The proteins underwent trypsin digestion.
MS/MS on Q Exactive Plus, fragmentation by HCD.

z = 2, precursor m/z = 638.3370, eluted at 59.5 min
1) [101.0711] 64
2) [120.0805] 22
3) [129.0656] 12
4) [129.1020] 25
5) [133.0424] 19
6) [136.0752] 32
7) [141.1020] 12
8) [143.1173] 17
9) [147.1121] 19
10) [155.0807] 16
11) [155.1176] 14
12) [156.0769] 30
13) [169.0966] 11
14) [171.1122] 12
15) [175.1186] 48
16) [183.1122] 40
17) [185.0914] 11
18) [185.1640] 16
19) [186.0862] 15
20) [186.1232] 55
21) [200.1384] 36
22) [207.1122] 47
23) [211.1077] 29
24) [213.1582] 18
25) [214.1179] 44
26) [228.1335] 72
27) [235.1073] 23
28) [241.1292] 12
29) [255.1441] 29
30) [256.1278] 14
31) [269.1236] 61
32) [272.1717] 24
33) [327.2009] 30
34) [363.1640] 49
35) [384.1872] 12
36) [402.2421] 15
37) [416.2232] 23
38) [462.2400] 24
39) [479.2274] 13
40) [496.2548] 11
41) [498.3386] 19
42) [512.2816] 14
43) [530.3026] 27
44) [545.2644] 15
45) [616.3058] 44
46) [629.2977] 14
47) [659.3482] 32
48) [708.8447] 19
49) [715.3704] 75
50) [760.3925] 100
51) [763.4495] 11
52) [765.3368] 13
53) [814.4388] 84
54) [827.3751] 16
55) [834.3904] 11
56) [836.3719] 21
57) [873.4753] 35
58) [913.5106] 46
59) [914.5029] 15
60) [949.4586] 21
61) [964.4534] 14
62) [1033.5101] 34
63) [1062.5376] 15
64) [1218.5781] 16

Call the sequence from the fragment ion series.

The precursor at m/z 638.3370 with charge 2+ has a neutral mass of 1274.659 Da.

y ions in order from the C-terminus, measured from water plus a proton (19.018):
y1 175.1186: +156.1008 = R
y2 272.1717: +97.0531 = P
y4 416.2232: +144.0515 = a mass that would fit G + S
y5 545.2644: +129.0412 = E
y6 616.3058: +71.0414 = A
y7 715.3704: +99.0646 = V
y8 814.4388: +99.0684 = V
y9 913.5106: +99.0718 = V
The last y ion falls 362.16 short of MH+, which corresponds to a gap that this step does not resolve

Starting from a proton (1.007), the b series reads from the N-terminus:
b2 235.1073: +234.1000 = a mass that would fit A + Y, or F + S, or H + P
b3 363.1640: +128.0567 = Q
b4 462.2400: +99.0760 = V

That gives [gap 234.1000]QVVVAE[gap 144.0515]PR; these steps do not settle the rest.

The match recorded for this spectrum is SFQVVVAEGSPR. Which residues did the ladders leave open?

234.1000 = SF (calculated 234.100)
144.0515 = GS (calculated 144.053)
Peptide mass: 1274.662 Da (calculated).

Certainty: very high, 99%
Labelled peaks: y8 = 814.44 | y7 = 715.37 | imm Q = 101.07 | b3 = 363.16 | y1 = 175.12 | a2 = 207.11 | y9 = 913.51 | y6 = 616.31 | QVV internal = 327.20 | y2-NH3 = 255.14 | b4 = 462.24 | y2 = 272.17 | y4 = 416.22 | b2 = 235.11 | imm F = 120.08 | y5 = 545.26 | y10-H2O^2+ = 512.28